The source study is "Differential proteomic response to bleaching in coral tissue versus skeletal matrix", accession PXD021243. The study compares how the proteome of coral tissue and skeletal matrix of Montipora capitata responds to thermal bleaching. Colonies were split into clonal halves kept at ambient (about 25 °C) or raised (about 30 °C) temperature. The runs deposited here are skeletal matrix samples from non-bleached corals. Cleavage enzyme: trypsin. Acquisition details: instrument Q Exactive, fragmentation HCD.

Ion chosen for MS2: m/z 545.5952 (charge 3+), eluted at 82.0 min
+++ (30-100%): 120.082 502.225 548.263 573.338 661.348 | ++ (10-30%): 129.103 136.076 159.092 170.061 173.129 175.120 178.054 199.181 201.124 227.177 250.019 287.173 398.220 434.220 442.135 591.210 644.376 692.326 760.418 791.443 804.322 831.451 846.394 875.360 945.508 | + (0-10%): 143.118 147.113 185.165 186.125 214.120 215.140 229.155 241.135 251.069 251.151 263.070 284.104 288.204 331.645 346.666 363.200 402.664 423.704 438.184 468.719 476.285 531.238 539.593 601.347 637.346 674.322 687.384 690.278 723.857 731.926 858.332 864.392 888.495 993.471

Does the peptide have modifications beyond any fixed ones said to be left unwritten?
Yes. Modification list: oxidation on M3.

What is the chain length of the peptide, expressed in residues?
Peptide length = 14 residues.

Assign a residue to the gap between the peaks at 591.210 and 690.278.
The interval measures 99.068 and matches valine (V), residue mass 99.068.

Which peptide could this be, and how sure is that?
NVM[Oxidation]DDVNAVLNQMR
Conf.: 0.99

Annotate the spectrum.
y5+: 661.35
y4+: 548.26
y6+: 760.42
b8+: 875.36
y1+: 175.12
b5+: 591.21
b7+: 804.32
y3+: 434.22
y7+: 831.45
a2+: 186.13
b6+: 690.28
b8-NH3+: 858.33
y4-NH3+: 531.24
b2+: 214.12
precursor-H2O+++: 539.59

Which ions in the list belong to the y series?
y1, y3, y4, y5, y6 and y7.

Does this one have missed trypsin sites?
None present.

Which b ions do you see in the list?
b2, b5, b6, b7 and b8.